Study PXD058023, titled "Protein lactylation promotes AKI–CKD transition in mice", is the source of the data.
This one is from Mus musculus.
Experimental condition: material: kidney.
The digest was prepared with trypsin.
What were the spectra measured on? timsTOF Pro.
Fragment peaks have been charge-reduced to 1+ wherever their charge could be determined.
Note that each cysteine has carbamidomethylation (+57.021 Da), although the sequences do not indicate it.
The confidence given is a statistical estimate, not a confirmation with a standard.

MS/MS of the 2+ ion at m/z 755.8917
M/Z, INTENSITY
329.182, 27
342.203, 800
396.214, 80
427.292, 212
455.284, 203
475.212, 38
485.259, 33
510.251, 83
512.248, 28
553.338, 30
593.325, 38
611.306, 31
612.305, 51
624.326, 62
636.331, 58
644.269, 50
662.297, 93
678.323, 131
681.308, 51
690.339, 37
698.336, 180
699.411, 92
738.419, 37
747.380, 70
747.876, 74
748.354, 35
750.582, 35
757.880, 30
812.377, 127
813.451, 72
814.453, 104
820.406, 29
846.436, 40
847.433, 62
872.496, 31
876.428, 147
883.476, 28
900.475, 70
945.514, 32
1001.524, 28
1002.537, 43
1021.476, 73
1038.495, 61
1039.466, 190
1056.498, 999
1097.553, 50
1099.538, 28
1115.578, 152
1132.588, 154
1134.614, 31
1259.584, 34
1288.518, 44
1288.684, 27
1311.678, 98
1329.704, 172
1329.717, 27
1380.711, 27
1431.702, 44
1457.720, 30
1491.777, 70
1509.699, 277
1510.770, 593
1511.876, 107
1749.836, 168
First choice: IVEIPFNSTNK[hydroxyisobutyryl]Y
Conf.: 90%
Could also be: -
PTMs: hydroxyisobutyrylation on K11; Formula: C70H107N15O22; Error: -1.8 ppm; Matched intensity: 65%; Bond coverage: 8 of 11; From protein: Sodium/potassium-transporting ATPase subunit alpha-1 (Atp1a1, Q8VDN2); Observed mass: 1509.769 Da; Peptide ends: one end was not made by the enzyme; Residues whose order the peaks leave open: I1-E3, P5-F6
Peak annotations:
m/z 396.214: y(2)
m/z 510.251: y(3)
m/z 611.306: y(4)
m/z 698.336: y(5)
m/z 812.377: y(6)
m/z 1056.498: y(8)
m/z 342.203: b(3)
m/z 455.284: b(4)
m/z 699.411: b(6)
m/z 813.451: b(7)
m/z 900.475: b(8)
m/z 1001.524: b(9)
m/z 1115.578: b(10)
m/z 1329.704: b(11)
m/z 681.308: y(5)-NH3
m/z 1038.495: y(8)-H2O
m/z 1039.466: y(8)-NH3
m/z 690.339: y(11)-H2O^2
m/z 1097.553: b(10)-H2O
m/z 1311.678: b(11)-H2O
m/z 427.292: a(4)
m/z 747.380: prec-NH3^2
m/z 1510.770: prec
m/z 329.182: internal-NK[hydroxyisobutyryl]
m/z 747.876: prec-NH3^2 isotope